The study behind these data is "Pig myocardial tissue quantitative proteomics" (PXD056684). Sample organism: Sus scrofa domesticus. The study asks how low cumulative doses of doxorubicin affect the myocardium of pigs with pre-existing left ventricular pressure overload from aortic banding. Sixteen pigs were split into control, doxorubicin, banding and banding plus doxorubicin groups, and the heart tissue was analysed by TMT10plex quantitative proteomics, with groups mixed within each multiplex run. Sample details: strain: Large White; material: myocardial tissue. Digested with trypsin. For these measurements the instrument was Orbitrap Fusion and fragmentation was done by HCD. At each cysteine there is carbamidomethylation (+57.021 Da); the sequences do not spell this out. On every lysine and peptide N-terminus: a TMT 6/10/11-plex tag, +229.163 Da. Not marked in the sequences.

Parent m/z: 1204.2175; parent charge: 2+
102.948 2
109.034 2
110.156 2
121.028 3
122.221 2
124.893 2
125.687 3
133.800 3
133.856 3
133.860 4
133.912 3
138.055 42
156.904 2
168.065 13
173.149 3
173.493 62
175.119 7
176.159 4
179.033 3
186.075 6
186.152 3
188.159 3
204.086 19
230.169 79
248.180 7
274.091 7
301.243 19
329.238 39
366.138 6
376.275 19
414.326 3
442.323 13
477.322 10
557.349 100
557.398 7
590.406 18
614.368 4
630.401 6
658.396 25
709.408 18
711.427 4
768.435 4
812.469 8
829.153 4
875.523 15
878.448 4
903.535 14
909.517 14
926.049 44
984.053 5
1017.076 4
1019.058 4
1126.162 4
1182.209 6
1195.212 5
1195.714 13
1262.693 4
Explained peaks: 376.275 -> y1+ | 477.322 -> y2+ | 590.406 -> y3+ | 903.535 -> y6+ | 875.523 -> y14++ | 926.049 -> y15++ | 329.238 -> b1+ | 442.323 -> b2+ | 557.349 -> b3+ | 658.396 -> b4+ | 812.469 -> b6+ | 909.517 -> b7+ | 301.243 -> a1+ | 414.326 -> a2+ | 630.401 -> a4+ | 1195.212 -> parent-H2O++ | 1195.714 -> parent-NH3++ | 230.169 -> cleaved tag
Plausible peptides: {"VLDTPGPVLNLRPTDITK": "secure"}
Formula: C103[13C]8H189N25[15N]2O31; Monoisotopic mass: 2406.4252 Da; Share of listed intensity explained: 61%; Bonds covered: 10 of 17; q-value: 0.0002